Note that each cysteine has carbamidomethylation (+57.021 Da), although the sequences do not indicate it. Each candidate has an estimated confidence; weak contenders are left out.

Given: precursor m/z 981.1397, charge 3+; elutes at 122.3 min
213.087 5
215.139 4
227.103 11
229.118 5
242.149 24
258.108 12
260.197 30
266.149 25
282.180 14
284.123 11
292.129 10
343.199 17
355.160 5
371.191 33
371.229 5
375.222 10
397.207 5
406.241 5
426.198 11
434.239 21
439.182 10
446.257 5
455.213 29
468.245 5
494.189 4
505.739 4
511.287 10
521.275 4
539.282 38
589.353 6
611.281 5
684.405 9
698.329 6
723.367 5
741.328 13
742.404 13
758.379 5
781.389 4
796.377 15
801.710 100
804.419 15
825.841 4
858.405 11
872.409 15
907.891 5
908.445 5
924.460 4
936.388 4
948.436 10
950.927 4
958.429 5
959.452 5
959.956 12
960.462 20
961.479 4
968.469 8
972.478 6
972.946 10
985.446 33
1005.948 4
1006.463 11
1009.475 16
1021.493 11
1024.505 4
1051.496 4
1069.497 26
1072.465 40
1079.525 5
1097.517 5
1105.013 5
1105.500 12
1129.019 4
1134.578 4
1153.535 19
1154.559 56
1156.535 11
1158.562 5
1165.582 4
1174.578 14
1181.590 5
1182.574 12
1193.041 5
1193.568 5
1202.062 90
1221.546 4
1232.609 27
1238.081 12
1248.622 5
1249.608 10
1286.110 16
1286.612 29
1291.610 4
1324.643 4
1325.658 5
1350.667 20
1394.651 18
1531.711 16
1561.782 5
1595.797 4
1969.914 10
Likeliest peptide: LAGEPAPPAPAPPEDHPDEEMGFTIDIK (prob. 99%)
Mods: none; Formula: C131H197N31O44S; Calculated mass: 2940.3851 Da; Bond coverage: 15 of 27; Protein: Paraspeckle component 1 (PSPC1, Q8WXF1); Location: 41-68; Neutral mass: 2940.397 Da
Marked peaks: 242.149 (b3); 258.108 (internal-AGE); 260.197 (y2); 266.149 (internal-PAP); 284.123 (internal-GEP); 343.199 (a4); 355.160 (internal-AGEP); 371.191 (b4); 375.222 (y3); 434.239 (internal-PAPPA); 439.182 (internal-PPED); 468.245 (b5); 511.287 (a6); 521.275 (b6-H2O); 539.282 (b6); 589.353 (y5); 804.419 (b9); 985.446 (y17²⁺); 1009.475 (b20²⁺); 1069.497 (y19²⁺); 1105.013 (y20²⁺); 1153.535 (y21²⁺); 1182.574 (y10); 1193.041 (y22-H2O²⁺); 1202.062 (y22²⁺); 1286.110 (y24²⁺); 1286.612 (y24²⁺ isotope); 1394.651 (y12); 1531.711 (y13)

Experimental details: The analysed material came from Homo sapiens. Sample details: strain: LoVo. The fragmentation method was HCD.